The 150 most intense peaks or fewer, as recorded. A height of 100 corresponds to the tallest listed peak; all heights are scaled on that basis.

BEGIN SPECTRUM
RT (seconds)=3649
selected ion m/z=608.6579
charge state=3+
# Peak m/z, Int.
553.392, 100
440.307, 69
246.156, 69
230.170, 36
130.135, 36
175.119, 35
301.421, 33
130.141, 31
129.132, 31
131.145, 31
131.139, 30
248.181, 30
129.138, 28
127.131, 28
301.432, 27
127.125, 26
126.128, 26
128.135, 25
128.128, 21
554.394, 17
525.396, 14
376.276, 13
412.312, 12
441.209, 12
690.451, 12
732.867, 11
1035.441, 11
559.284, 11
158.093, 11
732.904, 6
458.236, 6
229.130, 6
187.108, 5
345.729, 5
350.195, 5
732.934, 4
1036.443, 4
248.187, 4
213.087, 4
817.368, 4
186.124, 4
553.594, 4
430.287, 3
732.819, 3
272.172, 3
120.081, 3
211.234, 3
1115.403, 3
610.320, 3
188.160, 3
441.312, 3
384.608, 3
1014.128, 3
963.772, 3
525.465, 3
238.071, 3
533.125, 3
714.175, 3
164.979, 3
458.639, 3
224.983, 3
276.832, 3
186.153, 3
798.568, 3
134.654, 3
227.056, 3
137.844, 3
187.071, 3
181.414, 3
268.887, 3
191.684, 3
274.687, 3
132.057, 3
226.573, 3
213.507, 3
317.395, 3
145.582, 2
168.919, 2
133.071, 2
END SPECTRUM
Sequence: [+229.1629]-PLLHVSMEETPDAR 0.99
Modified residues: a TMT 6/10/11-plex tag on the N-terminus | Mass error: +3.7 ppm | Matched intensity: 76% | Source protein: Capping protein inhibiting regulator of actin like (Cracdl, E9Q3M9) | Observed mass: 1822.952 Da | Stretches of unproven order: P1-L2, S6-M7, P11-D12
Explained peaks: 126.128: tag reporter; 127.125: tag reporter; 127.131: tag reporter; 128.128: tag reporter; 128.135: tag reporter; 129.132: tag reporter; 129.138: tag reporter; 130.135: tag reporter; 130.141: tag reporter; 131.139: tag reporter; 131.145: tag reporter; 158.093: y1-NH3; 175.119: y1; 187.071: internal DA; 187.108: internal VS; 213.087: internal PD; 229.130: y2-NH3; 230.170: intact tag; 246.156: y2; 345.729: b4^2; 412.312: a2; 440.307: b2; 441.209: y4-NH3; 441.312: b2 isotope; 458.236: y4; 525.396: a3; 553.392: b3; 554.394: b3 isotope; 559.284: y5; 690.451: b4; 817.368: y7; 1035.441: y9; 1036.443: y9 isotope

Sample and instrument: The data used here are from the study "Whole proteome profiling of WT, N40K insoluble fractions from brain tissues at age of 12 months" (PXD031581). The sample was sourced from Mus musculus. Recorded for this sample: run type: fraction series; material: hippocampus; time: 12 months of age; extract: RIPA-insoluble fraction (8 M urea, 2% SDS); tmt mix: wild type and N40K transgenic; fraction: 15. The protein sample was treated with trypsin for digestion. The measurements used Q Exactive HF as the mass spectrometer and HCD for fragmentation.